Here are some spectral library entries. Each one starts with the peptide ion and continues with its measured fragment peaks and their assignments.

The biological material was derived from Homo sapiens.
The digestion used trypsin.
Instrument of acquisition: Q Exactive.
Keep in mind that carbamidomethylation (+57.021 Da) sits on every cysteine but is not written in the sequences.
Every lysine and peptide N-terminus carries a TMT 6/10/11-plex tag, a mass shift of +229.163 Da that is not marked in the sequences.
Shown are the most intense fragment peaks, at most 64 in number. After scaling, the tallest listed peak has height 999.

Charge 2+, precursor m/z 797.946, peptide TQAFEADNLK
    (100.100, 35)
    (110.071, 23)
    (120.081, 45) <immonium F>
    (156.123, 20)
    (173.150, 92)
    (175.156, 35)
    (176.160, 73)
    (178.250, 81)
    (186.153, 75)
    (188.160, 93)
    (219.112, 22) <int AF>
    (221.160, 27)
    (229.167, 29)
    (230.170, 999) <tag ion>
    (248.181, 36)
    (259.197, 28)
    (277.118, 38) <int FE>
    (287.192, 49)
    (301.114, 24) <int ADN>
    (303.223, 144) <a1>
    (313.207, 45)
    (317.201, 29)
    (331.218, 265) <b1>
    (345.197, 41)
    (348.245, 48)
    (359.249, 21) <y1-NH3>
    (374.224, 21)
    (376.275, 339) <y1>
    (387.254, 22)
    (415.250, 33)
    (431.281, 109) <a2>
    (441.266, 54) <b2-H2O>
    (459.277, 381) <b2>
    (473.329, 32)
    (489.360, 116) <y2>
    (502.318, 180) <a3>
    (530.313, 310) <b3>
    (532.307, 32)
    (560.305, 22)
    (586.376, 30) <y3-NH3>
    (603.402, 235) <y3>
    (649.385, 108) <a4>
    (677.381, 220) <b4>
    (718.429, 74) <y4>
    (778.428, 105) <a5>
    (789.466, 132) <y5>
    (806.424, 270) <b5>
    (877.462, 89) <b6>
    (900.498, 28) <y6-H2O>
    (918.510, 74) <y6>
    (992.489, 304) <b7>
    (1061.511, 29)
    (1065.578, 72) <y7>
    (1078.534, 26) <a8>
    (1106.531, 138) <b8>
    (1136.614, 61) <y8>
    (1191.631, 29)
    (1219.617, 34) <b9>
    (1247.645, 23) <y9-NH3>
    (1264.669, 26) <y9>
    (1419.719, 20)
    (1422.733, 23)
    (1436.752, 38)
    (1439.767, 67)
Probability: 0.99

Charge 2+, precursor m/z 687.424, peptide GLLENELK
    (110.072, 86)
    (136.075, 272)
    (173.150, 70)
    (175.119, 154)
    (201.124, 74)
    (212.629, 79)
    (230.170, 821) <tag ion>
    (259.197, 90) <a1>
    (263.153, 67)
    (265.119, 76)
    (286.151, 98)
    (287.192, 339) <b1>
    (293.113, 197)
    (306.177, 62)
    (316.219, 57)
    (344.213, 425)
    (372.281, 256) <a2>
    (376.276, 356) <y1>
    (392.182, 81)
    (396.256, 212)
    (400.276, 352) <b2>
    (415.287, 357)
    (424.251, 277)
    (443.282, 684)
    (485.364, 82) <a3>
    (489.360, 172) <y2>
    (503.294, 159)
    (507.289, 94)
    (513.360, 192) <b3>
    (525.298, 77)
    (529.319, 106)
    (546.328, 136)
    (546.381, 175)
    (573.331, 85)
    (574.322, 568)
    (593.336, 60)
    (602.363, 126)
    (614.408, 85) <a4>
    (618.402, 82) <y3>
    (621.331, 213)
    (639.342, 371)
    (642.403, 295) <b4>
    (659.417, 65)
    (701.430, 170)
    (710.380, 215)
    (732.447, 192) <y4>
    (756.446, 170) <b5>
    (767.400, 124)
    (828.468, 89)
    (830.475, 195)
    (857.496, 171) <a6>
    (861.488, 141) <y5>
    (864.417, 125)
    (882.428, 999)
    (885.489, 360) <b6>
    (953.464, 289)
    (974.574, 156) <y6>
    (993.538, 287)
    (998.574, 95) <b7>
    (1016.583, 72)
    (1144.680, 102)
    (1215.715, 147)
    (1216.716, 372)
    (1218.725, 380)
Probability: 0.99

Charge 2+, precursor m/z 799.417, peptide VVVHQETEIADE
    (101.071, 144) <immonium Q>
    (102.055, 34) <immonium E>
    (110.071, 423) <immonium H>
    (148.060, 85) <y1>
    (155.088, 23)
    (178.249, 48)
    (187.071, 41) <int AD>
    (195.076, 35)
    (197.128, 29)
    (203.102, 25) <int ET-CO>
    (213.087, 63) <int ET-H2O>
    (230.113, 33) <int QE-CO>
    (230.170, 179) <tag ion>
    (231.097, 96) <int ET>
    (240.097, 32) <int QE-H2O>
    (241.082, 75)
    (243.134, 26) <int EI>
    (253.093, 50)
    (258.108, 107) <int QE>
    (263.087, 81) <y2>
    (266.124, 89) <int HQ>
    (301.243, 101) <a1>
    (323.135, 43)
    (329.239, 245) <b1>
    (341.145, 77) <int QET-H2O>
    (359.156, 66) <int QET>
    (376.274, 55)
    (395.164, 30)
    (400.312, 37) <a2>
    (428.307, 490) <b2>
    (438.763, 26)
    (439.262, 56)
    (445.333, 25)
    (453.160, 35)
    (470.189, 32)
    (498.301, 30)
    (499.380, 88) <a3>
    (502.790, 344) <b7-H2O++>
    (527.375, 999) <b3>
    (540.808, 29)
    (562.319, 41)
    (562.821, 93)
    (567.311, 105) <b8-H2O++>
    (576.316, 107) <b8++>
    (625.255, 26)
    (633.363, 25)
    (636.440, 142) <a4>
    (664.434, 825) <b4>
    (681.460, 320)
    (764.497, 100) <a5>
    (792.493, 584) <b5>
    (893.539, 112) <a6>
    (904.511, 47) <b6-NH3>
    (921.534, 416) <b6>
    (977.568, 54)
    (987.546, 118)
    (1005.575, 690)
    (1022.583, 146) <b7>
    (1105.621, 46)
    (1116.601, 38)
    (1124.638, 24)
    (1134.616, 315)
    (1152.629, 270)
    (1201.555, 24)
Probability: 0.99

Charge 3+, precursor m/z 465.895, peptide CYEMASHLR
    (102.055, 201) <immonium E>
    (104.053, 206) <immonium M>
    (110.071, 462) <immonium H>
    (112.087, 46) <immonium R-NH3>
    (115.087, 25)
    (116.071, 52)
    (120.081, 70)
    (136.076, 519) <immonium Y>
    (156.114, 36)
    (158.093, 78) <y1-NH3>
    (173.150, 58)
    (175.119, 455) <y1>
    (176.160, 46)
    (178.246, 77)
    (179.093, 29)
    (186.153, 36)
    (188.160, 32)
    (195.088, 27)
    (197.103, 56) <int SH-CO>
    (207.088, 42) <int SH-H2O>
    (223.155, 88) <int HL-CO>
    (225.098, 272) <int SH>
    (230.170, 445) <tag ion>
    (247.197, 36)
    (248.181, 136)
    (251.151, 93) <int HL>
    (256.651, 35) <y4++>
    (260.115, 51)
    (263.139, 39)
    (271.177, 61) <y2-NH3>
    (273.213, 27)
    (278.125, 72) <int ASH-H2O>
    (288.203, 186) <y2>
    (296.135, 129) <int ASH>
    (299.192, 57)
    (338.182, 68) <int SHL>
    (345.179, 35)
    (362.206, 396) <a1>
    (365.237, 36)
    (376.276, 36)
    (389.198, 42)
    (390.201, 999) <b1>
    (393.234, 83)
    (399.180, 27)
    (408.236, 95) <y3-NH3>
    (425.262, 203) <y3>
    (434.260, 29)
    (462.255, 50)
    (512.295, 255) <y4>
    (525.269, 307) <a2>
    (538.263, 34)
    (540.302, 60)
    (553.265, 438) <b2>
    (565.320, 34) <y5-H2O>
    (583.331, 235) <y5>
    (627.333, 43)
    (654.312, 277) <a3>
    (682.307, 588) <b3>
    (714.371, 110) <y6>
    (772.362, 52)
    (775.373, 89)
    (785.350, 32) <a4>
    (813.346, 82) <b4>
    (930.489, 69)
Probability: 0.99

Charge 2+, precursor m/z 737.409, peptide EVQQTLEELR
    (101.071, 48) <immonium Q>
    (102.055, 69) <immonium E>
    (112.087, 67) <immonium R-NH3>
    (115.086, 56)
    (158.092, 180) <y1-NH3>
    (175.119, 735) <y1>
    (178.225, 72)
    (178.245, 999)
    (186.152, 53)
    (188.160, 57)
    (215.138, 79) <int TL>
    (221.095, 63)
    (228.134, 58) <int VQ>
    (230.170, 518) <tag ion>
    (244.149, 61)
    (259.092, 66) <int EE>
    (271.176, 175) <y2-NH3>
    (286.464, 53)
    (288.203, 796) <y2>
    (293.673, 56)
    (331.217, 413) <a1>
    (345.224, 72)
    (359.213, 727) <b1>
    (362.847, 48)
    (372.177, 72) <int LEE>
    (376.276, 71)
    (385.223, 75)
    (399.222, 169)
    (408.227, 124)
    (417.246, 251) <y3>
    (427.347, 51)
    (430.285, 191) <a2>
    (455.762, 109)
    (458.281, 377) <b2>
    (471.313, 54)
    (488.885, 53)
    (538.883, 56)
    (546.290, 67) <y4>
    (558.346, 77) <a3>
    (586.340, 550) <b3>
    (659.371, 119) <y5>
    (686.405, 91) <a4>
    (714.399, 377) <b4>
    (760.419, 163) <y6>
    (771.426, 51)
    (797.438, 175) <b5-H2O>
    (815.445, 418) <b5>
    (888.478, 138) <y7>
    (910.527, 66) <b6-H2O>
    (928.532, 254) <b6>
    (965.282, 52)
    (999.517, 67) <y8-NH3>
    (1016.536, 274) <y8>
    (1057.573, 418) <b7>
    (1105.706, 53)
    (1115.605, 518) <y9>
    (1158.619, 66) <a8>
    (1162.846, 56)
    (1186.619, 264) <b8>
    (1244.648, 161)
    (1272.663, 89)
    (1301.678, 76)
    (1315.686, 335)
    (1455.798, 143)
Probability: 0.99